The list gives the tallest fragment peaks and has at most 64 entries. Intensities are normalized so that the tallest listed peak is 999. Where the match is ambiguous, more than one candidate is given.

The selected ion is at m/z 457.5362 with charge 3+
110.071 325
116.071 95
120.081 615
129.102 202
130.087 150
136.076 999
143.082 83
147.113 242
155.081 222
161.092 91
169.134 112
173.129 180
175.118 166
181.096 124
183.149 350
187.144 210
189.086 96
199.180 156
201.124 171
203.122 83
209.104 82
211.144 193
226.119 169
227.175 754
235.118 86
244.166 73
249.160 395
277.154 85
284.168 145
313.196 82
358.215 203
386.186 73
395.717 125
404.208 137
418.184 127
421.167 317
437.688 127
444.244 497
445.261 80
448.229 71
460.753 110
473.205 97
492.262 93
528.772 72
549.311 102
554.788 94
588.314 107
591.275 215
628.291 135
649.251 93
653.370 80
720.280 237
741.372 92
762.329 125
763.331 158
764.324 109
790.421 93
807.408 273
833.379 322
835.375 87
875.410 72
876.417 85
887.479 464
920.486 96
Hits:
1. FSDVSPM[Oxidation]GLPC[Methylthio]R 90%
Modifications: oxidation on M7 and methylthio (MMTS) blocking on C11 | Mass error: +2.8 ppm | Explained intensity: 13% | From protein: Cytochrome P450 2B3 (Cyp2b3, P13107) | Location: 359-370 | Protein's organism: Rattus norvegicus | Residues whose order the peaks leave open: F1-S5, P6-M7, G8-L9, P10-C11
Identified fragments: 175.118 -> y1; 421.167 -> y3; 591.275 -> y5; 418.184 -> y7²⁺; 386.186 -> y7-CH4SO²⁺; 120.081 -> imm(F)

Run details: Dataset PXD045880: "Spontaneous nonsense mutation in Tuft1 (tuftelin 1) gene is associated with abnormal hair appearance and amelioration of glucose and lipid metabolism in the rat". Organism: Rattus norvegicus. Cleavage enzyme: trypsin. The peptide ions were fragmented by HCD; the mass spectrometer was Orbitrap Exploris 480.